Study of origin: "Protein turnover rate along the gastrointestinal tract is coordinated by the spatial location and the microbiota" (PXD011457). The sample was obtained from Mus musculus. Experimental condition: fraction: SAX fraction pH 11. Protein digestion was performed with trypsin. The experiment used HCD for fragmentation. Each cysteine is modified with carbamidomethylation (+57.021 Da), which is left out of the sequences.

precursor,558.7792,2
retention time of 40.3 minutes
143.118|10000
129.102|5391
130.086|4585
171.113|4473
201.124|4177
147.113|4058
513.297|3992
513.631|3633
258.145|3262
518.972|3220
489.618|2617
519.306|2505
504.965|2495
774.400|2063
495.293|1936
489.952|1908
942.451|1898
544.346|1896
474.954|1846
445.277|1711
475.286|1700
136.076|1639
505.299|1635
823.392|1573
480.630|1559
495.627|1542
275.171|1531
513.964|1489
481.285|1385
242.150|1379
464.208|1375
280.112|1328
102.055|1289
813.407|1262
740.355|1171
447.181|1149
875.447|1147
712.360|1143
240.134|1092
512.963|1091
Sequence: CFRLYTEK
Estimated probability: 0.90
Monoisotopic mass: 1115.5434 Da | Explained intensity: 29% | Species: Mus musculus | Order not shown by the fragments: C1-R3, L4-Y5, T6-E7
Peak assignments: 147.11 = y1; 464.21 = b3; 740.36 = b5; 129.10 = y1-18; 130.09 = y1-17; 258.15 = y2-18; 447.18 = b3-17; 823.39 = b6-18; 280.11 = a2; 712.36 = a5; 102.06 = immonium E; 136.08 = immonium Y